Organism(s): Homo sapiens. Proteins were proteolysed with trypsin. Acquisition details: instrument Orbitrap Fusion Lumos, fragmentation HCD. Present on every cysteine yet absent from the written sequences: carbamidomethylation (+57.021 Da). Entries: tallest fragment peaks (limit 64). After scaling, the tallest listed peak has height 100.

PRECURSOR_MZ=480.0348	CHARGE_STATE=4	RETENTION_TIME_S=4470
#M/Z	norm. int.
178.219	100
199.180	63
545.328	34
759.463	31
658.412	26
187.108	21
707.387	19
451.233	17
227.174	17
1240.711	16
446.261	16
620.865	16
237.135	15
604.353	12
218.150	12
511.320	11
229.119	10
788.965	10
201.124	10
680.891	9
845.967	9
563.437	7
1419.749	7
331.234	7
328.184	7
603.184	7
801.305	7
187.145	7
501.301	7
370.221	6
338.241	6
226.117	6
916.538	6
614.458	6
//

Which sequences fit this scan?
LLDVVHPAAK(+114.04)TLVDIAK
Confidence in the match: firm, 99%
Other possibilities: -

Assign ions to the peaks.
[(199.180, "a2"), (201.124, "y2-NH3"), (218.150, "y2"), (227.174, "b2"), (229.119, "internal LD"), (237.135, "internal VH"), (328.184, "internal LDV"), (331.234, "y3"), (446.261, "y4"), (501.301, "y8++"), (545.328, "y5"), (620.865, "y11++"), (658.412, "y6"), (759.463, "y7"), (845.967, "y15++"), (1240.711, "y11")]

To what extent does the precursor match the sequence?
m/z (calc) = 480.0347; error = +0.3 ppm.

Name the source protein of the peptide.
T-complex protein 1 subunit eta (CCT7, Q99832), residues 68 to 84.